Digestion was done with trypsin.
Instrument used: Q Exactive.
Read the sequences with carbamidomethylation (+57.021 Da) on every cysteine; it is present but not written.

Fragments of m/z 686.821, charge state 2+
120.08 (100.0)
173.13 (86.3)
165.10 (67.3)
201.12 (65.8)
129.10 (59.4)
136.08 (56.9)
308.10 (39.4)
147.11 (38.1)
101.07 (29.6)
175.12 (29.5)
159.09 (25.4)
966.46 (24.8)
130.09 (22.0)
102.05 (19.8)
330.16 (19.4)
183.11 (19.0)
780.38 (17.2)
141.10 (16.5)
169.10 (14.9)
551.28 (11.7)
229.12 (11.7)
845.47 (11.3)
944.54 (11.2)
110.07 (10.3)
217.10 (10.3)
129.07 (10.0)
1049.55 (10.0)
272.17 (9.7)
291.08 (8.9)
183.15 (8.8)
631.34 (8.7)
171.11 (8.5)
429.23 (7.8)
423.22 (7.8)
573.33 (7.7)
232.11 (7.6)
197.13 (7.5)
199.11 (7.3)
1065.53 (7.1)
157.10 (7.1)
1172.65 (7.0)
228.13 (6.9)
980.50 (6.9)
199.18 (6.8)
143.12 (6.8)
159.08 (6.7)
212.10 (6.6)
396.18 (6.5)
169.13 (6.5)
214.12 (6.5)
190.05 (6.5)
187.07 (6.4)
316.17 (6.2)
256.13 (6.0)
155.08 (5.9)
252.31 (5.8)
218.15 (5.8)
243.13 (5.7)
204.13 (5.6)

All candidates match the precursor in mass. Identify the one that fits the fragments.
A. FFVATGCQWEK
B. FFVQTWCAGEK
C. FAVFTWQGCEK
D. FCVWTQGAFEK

Candidate D. b and y ion matches: 1 for A, 1 for B, 1 for C and 7 for D.

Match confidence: 0.99
What each peak is: [(101.07, "imm. Q"), (102.05, "imm. E"), (120.08, "imm. F"), (129.10, "y_1-H2O"), (130.09, "y_1-NH3"), (147.11, "y_1"), (159.09, "imm. W"), (308.10, "b_2"), (423.22, "y_3"), (551.28, "y_5"), (780.38, "y_7"), (966.46, "y_8"), (1065.53, "y_9")]